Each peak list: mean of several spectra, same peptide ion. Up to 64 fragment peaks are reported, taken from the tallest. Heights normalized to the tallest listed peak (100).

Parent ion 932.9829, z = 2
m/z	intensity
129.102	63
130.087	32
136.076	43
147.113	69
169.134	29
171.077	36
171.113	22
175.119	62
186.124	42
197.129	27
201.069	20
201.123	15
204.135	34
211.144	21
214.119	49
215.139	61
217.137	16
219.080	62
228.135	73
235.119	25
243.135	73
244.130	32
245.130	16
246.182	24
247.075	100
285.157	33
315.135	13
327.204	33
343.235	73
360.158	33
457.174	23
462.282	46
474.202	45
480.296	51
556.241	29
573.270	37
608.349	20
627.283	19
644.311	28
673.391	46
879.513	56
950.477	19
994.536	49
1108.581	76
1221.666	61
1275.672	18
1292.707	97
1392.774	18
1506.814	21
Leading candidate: N[Deamidated]MINVALNN[Deamidated]GTLQHPVK - 0.98
PTMs: deamidation on N1 and deamidation on N9; Monoisotopic mass: 1863.9513 Da; Share of listed intensity explained: 77%; Bonds covered: 13 of 16; Organism: Escherichia coli; Order not shown by the fragments: N1-M2, G10-L12
Fragment annotation: 247.08 b2 | 1292.71 y12 | 1108.58 y10 | 343.24 y3 | 228.14 internal-IN | 147.11 y1 | 129.10 y1-H2O | 219.08 a2 | 1221.67 y11 | 215.14 internal-TL | 879.51 y8 | 480.30 y4 | 994.54 y9 | 214.12 internal-NV | 462.28 y4-H2O | 474.20 b4 | 186.12 internal-NV-CO | 573.27 b5 | 360.16 b3 | 327.20 internal-INV | 285.16 internal-NVA | 130.09 y1-NH3 | 169.13 internal-PV-CO | 556.24 b5-NH3 | 644.31 b6 | 197.13 internal-PV | 235.12 internal-HP | 246.18 y2 | 457.17 b4-NH3 | 171.11 internal-VA | 608.35 y5 | 627.28 b6-NH3 | 1275.67 y12-NH3 | 245.13 internal-MI | 217.14 internal-MI-CO

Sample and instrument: The biological material was derived from Escherichia coli. Fragmentation method: HCD.